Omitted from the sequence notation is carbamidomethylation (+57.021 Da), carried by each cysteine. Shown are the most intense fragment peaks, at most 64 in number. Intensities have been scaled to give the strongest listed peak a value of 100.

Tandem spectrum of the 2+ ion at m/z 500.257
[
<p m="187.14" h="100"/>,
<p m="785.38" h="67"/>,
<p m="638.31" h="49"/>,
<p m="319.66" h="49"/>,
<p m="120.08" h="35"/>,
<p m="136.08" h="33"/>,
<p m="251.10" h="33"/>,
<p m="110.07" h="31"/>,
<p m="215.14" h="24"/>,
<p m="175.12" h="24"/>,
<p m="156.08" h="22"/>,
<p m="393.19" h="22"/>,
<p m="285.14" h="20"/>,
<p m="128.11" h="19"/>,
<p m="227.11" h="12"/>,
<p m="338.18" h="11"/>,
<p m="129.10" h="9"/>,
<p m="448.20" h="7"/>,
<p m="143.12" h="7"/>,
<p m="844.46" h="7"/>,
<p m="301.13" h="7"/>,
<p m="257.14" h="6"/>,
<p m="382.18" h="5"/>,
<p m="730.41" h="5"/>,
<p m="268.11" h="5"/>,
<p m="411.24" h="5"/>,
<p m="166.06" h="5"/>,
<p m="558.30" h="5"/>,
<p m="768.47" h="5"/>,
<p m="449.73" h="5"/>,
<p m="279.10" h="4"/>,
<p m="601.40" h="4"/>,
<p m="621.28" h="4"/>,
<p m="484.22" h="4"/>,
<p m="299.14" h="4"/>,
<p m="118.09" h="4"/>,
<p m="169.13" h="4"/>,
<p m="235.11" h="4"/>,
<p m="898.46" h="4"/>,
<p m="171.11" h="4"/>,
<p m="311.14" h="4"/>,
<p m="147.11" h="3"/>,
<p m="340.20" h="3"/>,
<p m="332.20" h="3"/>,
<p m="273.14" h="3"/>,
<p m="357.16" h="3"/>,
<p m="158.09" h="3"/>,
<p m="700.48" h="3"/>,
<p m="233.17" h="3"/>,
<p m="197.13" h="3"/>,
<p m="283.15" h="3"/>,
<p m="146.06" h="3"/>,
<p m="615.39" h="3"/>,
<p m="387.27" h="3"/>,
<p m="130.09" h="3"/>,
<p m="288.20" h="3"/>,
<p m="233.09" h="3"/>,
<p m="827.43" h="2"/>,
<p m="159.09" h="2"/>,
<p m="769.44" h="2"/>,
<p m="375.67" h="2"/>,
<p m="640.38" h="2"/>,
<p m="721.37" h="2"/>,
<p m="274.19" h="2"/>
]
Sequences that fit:
1. TLFHYYR: highly likely
Monoisotopic mass: 998.4974 Da
Intensity explained: 69%
Bond coverage: 5 of 6
Neutral mass: 998.499 Da
Residues the ladder does not order: H4-Y5
Peak assignments: imm H at 110.07, imm F at 120.08, imm Y at 136.08, y1-NH3 at 158.09, y1 at 175.12, a2 at 187.14, b2-H2O at 197.13, b2 at 215.14, int FH-CO at 257.14, int HY-CO at 273.14, int FH at 285.14, int HY at 301.13, y4-NH3 2+ at 311.14, y4 2+ at 319.66, y2 at 338.18, y5 2+ at 393.19, int FHY at 448.20, y6 2+ at 449.73, y3-NH3 at 484.22, y4-NH3 at 621.28, y4 at 638.31, y5 at 785.38, y6 at 898.46

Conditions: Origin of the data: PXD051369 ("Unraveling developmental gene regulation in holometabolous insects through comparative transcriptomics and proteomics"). The sample under study is from Bombyx mori. Sample details: material: whole animal; time: pupa, day 3 post-pupation; stage: pupa. For digestion, trypsin was used. The fragmentation method was HCD, and the measurements were made on Orbitrap Exploris 480.